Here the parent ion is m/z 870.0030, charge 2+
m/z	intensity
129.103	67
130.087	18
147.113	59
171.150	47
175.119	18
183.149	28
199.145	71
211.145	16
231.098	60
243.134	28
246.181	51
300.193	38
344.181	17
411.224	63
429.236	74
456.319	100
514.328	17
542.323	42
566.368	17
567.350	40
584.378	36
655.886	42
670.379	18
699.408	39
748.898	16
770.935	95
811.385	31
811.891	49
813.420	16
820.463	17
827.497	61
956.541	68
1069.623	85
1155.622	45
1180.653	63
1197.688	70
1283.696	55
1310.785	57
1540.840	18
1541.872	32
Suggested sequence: VVTEIQLEKDQPLVK
Confidence: firm, 99%
Competing matches: nothing close
Modified residues: none | Chemical formula: C78H135N19O25 | Source protein: Mediator of DNA damage checkpoint protein 1 (MDC1, Q14676) | Residues: 252-266 | Taxon: Homo sapiens | Order not fixed by the main ion series: P12-L13
Explained peaks:
y1-H2O: 129.103
y1-NH3: 130.087
y1: 147.113
a2: 171.150
internal PL-CO: 183.149
b2: 199.145
internal PL: 211.145
internal TE: 231.098
internal EI: 243.134
y2: 246.181
b3: 300.193
internal TEI: 344.181
b4-H2O: 411.224
b4: 429.236
y4: 456.319
a5: 514.328
b5: 542.323
y5-NH3: 567.350
y5: 584.378
y11 2+: 655.886
b6: 670.379
y6: 699.408
y13 2+: 770.935
y14 2+: 820.463
y7: 827.497
y8: 956.541
y9: 1069.623
b10: 1155.622
y10-NH3: 1180.653
y10: 1197.688
b11: 1283.696
y11: 1310.785
y13: 1540.840

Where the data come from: The sample was sourced from Homo sapiens. Recorded for this sample: treatment: SP1 motif DNA; method: label-free; digestion: trypsin and LysC. Fragmented by HCD.